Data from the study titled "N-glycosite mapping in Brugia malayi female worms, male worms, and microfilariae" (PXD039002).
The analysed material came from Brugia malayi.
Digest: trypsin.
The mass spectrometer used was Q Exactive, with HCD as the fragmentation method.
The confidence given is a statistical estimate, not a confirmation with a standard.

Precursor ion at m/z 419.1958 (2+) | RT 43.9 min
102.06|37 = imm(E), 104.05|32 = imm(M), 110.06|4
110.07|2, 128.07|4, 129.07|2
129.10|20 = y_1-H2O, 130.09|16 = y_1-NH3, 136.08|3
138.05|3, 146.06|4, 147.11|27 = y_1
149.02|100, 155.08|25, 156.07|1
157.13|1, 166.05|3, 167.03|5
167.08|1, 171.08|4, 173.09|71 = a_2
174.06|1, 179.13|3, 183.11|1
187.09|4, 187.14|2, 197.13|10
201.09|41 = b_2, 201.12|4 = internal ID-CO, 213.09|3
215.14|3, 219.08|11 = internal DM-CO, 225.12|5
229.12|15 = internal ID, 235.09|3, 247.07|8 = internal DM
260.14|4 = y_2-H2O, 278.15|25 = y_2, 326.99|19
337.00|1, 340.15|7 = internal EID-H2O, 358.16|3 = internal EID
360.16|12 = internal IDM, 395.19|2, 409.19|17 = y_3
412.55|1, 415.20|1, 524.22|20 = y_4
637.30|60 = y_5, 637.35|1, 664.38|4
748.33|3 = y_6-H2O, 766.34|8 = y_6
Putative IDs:
1. AEIDMMK - secure
PTMs: none
Molecular formula: C34H60N8O12S2
Theoretical neutral mass: 836.3772 Da
Intensity explained: 66%
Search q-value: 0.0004
Precursor neutral mass: 836.377 Da
Order not shown by the fragments: none